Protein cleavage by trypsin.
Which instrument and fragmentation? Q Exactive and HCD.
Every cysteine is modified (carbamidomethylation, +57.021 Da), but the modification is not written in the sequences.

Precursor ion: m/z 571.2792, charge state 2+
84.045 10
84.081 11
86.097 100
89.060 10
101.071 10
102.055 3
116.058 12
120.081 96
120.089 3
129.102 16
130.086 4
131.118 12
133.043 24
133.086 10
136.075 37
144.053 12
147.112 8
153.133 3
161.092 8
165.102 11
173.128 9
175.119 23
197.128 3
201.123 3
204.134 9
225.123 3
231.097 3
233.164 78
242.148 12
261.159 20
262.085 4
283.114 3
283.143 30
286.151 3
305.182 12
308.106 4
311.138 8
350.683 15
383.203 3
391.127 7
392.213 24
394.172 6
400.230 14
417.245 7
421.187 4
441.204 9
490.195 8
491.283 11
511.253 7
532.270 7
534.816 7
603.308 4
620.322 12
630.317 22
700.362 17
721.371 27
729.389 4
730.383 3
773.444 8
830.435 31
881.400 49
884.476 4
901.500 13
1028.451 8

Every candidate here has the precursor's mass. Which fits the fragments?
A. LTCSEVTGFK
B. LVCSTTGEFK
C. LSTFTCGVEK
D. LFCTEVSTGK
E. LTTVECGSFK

D = LFCTEVSTGK.

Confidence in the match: secure, 99%
Annotated peaks:
86.097 Imm-L/I
120.081 Imm-F
233.164 a2
881.400 y8
721.371 y7
133.043 Imm-C(cam)
392.213 y4
261.159 b2
129.102 y1-H2O
305.182 y3
620.322 y6
491.283 y5
84.081 Imm-K-NH3
84.045 Imm-E-H2O
441.204 y8++
204.134 y2
490.195 int(CTEV)
147.112 y1
391.127 int(CTE)
308.106 int(FC)
130.086 y1-NH3
262.085 int(CT)
421.187 b3
102.055 Imm-E
231.097 int(TE)